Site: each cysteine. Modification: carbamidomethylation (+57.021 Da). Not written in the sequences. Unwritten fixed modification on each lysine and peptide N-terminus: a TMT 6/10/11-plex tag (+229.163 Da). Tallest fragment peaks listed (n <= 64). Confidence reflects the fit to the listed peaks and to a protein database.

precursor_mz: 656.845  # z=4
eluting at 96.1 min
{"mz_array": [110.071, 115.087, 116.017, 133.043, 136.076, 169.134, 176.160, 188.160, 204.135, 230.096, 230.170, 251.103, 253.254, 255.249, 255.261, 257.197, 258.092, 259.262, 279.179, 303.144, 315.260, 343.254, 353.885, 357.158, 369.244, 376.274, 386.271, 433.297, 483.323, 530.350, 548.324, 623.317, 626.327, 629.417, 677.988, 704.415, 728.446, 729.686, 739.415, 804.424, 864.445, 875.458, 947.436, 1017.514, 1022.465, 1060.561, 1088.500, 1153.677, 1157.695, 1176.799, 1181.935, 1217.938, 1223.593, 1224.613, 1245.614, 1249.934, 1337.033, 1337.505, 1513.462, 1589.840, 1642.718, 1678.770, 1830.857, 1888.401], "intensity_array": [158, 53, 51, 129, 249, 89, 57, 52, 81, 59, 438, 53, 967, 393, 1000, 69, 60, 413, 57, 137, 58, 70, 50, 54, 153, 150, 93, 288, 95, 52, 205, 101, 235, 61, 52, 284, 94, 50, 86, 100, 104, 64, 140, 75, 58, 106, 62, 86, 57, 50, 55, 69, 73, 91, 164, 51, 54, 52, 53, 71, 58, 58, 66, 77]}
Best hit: RPCICTLDYRPVCGVDGK
Match probability: 99%
Formula: C106[13C]8H188N30[15N]2O32S3; Monoisotopic mass: 2623.3439 Da; Matched intensity: 36%; Precursor neutral mass: 2623.351 Da; Order taken from the database: C3-T6, L7-D8, Y9-R10, P11-V12, G14-V15
Identified fragments: 133.043 -> imm C(cam), 136.076 -> imm Y, 230.170 -> cleaved tag, 357.158 -> int. PVC, 376.274 -> y1, 386.271 -> b1, 433.297 -> y2, 483.323 -> b2, 548.324 -> y3, 623.317 -> b8²⁺, 626.327 -> b3-NH3, 704.415 -> y5, 739.415 -> b4-NH3, 804.424 -> y12²⁺, 864.445 -> y6, 875.458 -> p³⁺, 1017.514 -> b6, 1060.561 -> y8, 1245.614 -> b8, 1589.840 -> y12-H2O

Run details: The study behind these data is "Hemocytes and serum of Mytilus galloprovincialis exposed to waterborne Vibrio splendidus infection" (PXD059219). The sample was taken from Mytilus galloprovincialis. Conditions of this sample: run type: fraction series; material: hemocytes; tmt mix: 5 control and 5 Vibrio splendidus infected pools; fraction: high pH fraction 6. For digestion, trypsin was used. What were the spectra measured on? LTQ Orbitrap Elite.